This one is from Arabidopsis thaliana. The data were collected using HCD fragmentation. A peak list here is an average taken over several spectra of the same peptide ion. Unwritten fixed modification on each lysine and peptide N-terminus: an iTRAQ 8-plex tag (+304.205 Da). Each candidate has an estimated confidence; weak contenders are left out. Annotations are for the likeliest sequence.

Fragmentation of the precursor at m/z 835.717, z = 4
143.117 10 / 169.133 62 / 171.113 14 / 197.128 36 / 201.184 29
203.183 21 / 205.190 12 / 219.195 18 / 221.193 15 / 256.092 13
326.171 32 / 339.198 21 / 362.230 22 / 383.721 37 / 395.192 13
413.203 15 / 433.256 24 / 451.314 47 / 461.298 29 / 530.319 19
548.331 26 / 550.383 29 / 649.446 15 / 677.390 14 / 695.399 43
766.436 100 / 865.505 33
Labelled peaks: {"451.314": "y1 +K", "550.383": "y2 +V", "649.446": "y3 +V", "362.230": "b1 +G", "461.298": "b2 +V", "548.331": "b3 +S", "695.399": "b4 +F", "766.436": "b5 +A", "865.505": "b6 +V", "530.319": "b3-H2O", "677.390": "b4-H2O", "143.117": "int AV-CO", "169.133": "int PV-CO", "171.113": "int AV", "197.128": "int PV", "326.171": "int PVE", "339.198": "int LGAP", "413.203": "int PVES"}
First choice: GVSFAVADASILGAPVESMTLNQQVVK, probable, 90%
Modified residues: only the fixed ones | Formula: C134[13C]14H247N37[15N]2O45S | Monoisotopic mass: 3338.8369 Da | Bond coverage: 9 of 26 | Source protein: GDSL esterase/lipase ESM1 (ESM1, Q9LJG3) | Residues: 111-137 | Protein's organism: Arabidopsis thaliana | Residues whose order the peaks leave open: A7-Q24